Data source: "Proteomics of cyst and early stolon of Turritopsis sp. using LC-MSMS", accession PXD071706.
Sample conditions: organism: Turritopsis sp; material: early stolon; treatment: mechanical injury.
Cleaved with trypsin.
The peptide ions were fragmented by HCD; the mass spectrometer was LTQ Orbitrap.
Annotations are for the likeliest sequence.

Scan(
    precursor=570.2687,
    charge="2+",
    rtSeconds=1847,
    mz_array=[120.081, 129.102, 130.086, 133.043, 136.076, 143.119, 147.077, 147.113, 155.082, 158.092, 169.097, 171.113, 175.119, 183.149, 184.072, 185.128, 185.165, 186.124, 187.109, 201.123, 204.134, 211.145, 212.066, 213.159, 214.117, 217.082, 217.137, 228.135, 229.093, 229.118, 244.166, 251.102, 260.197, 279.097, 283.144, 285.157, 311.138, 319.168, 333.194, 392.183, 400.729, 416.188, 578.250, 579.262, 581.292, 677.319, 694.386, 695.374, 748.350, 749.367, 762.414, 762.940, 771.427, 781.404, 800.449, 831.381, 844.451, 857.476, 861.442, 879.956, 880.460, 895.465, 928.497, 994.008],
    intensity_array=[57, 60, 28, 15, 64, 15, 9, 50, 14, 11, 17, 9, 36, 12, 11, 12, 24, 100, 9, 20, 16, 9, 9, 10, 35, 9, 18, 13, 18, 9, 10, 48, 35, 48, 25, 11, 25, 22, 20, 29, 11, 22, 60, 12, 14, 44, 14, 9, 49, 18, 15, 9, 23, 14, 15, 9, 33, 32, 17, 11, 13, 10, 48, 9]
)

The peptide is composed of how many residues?
11 residues in total.

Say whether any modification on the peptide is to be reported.
No, nothing to report.

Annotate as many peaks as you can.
{"y1": 175.12, "y3": 319.17, "y6": 578.25, "y7": 677.32, "y8": 748.35, "y9": 861.44, "b2": 279.10, "b3": 392.18, "y1-NH3": 158.09, "y4-H2O": 416.19, "a2": 251.10, "int. AVG": 228.14, "imm Y": 136.08}

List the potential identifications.
DYLAVGSDSGR, probability 99%

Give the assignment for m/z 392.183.
The peak at m/z 392.183 is the ion b3, which here means the first 3 residues (DYL), charge 1+.